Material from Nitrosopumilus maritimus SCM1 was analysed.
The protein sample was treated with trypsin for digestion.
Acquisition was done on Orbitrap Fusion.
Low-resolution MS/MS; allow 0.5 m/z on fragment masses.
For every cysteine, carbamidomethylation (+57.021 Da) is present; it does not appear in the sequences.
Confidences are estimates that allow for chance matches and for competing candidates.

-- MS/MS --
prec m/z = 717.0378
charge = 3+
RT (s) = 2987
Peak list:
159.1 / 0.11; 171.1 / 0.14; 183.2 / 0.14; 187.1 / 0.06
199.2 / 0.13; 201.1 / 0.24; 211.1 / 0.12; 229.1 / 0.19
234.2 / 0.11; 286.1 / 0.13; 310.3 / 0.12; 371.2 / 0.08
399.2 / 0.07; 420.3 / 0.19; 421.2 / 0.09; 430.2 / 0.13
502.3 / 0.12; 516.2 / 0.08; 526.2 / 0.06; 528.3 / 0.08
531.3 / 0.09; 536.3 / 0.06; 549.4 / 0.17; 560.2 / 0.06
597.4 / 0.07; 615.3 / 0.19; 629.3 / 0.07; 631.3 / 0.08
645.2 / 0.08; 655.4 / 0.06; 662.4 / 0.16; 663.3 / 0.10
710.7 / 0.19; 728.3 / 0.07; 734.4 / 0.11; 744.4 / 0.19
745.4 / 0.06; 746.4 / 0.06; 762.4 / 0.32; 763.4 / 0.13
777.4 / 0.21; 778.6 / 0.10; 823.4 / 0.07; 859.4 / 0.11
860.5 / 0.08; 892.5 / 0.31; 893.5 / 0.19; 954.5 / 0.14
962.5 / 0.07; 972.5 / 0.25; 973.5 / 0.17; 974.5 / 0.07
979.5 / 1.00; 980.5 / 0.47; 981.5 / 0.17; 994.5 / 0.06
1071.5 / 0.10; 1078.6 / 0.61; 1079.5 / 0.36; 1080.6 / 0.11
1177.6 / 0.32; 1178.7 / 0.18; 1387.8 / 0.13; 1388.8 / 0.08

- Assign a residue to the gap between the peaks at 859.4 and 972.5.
  Gap: 113.1 | Match: leucine or isoleucine (L/I) | Residue mass: 113.1

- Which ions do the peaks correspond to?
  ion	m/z
a2	201.1
b2-H2O	211.1
b2	229.1
y2	234.2
b3	286.1
a4	371.2
b4	399.2
y4	420.3
b8 2+	430.2
b5	528.3
b10 2+	536.3
y5	549.4
b6-H2O	597.4
b6	615.3
b12 2+	629.3
y6	662.4
a7	734.4
b7-H2O or b14 2+	744.4
b7	762.4
b7 isotope	763.4
y7	777.4
y7 isotope	778.6
b8	859.4
b8 isotope	860.5
y8	892.5
y8 isotope	893.5
b9-H2O	954.5
y9-NH3	962.5
b9	972.5
b9 isotope	973.5
y9	979.5
y9 isotope	980.5
b10	1071.5
y10	1078.6
y10 isotope	1079.5
y11	1177.6
y11 isotope	1178.7
y13	1387.8
y13 isotope	1388.8

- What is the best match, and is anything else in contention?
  {"VEGIESFPIVVSDDIESVSK": "99%"}

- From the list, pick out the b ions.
  b2, b3, b4, b5, b6, b7, b8, b9, b10 and b12.

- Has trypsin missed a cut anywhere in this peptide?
  No.

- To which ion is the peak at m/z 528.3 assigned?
  Identity of m/z 528.3: b5 - the first 5 residues (VEGIE), charge 1+.

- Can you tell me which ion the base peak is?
  The peak at m/z 979.5 is y9: the last 9 residues (SDDIESVSK), charge 1+.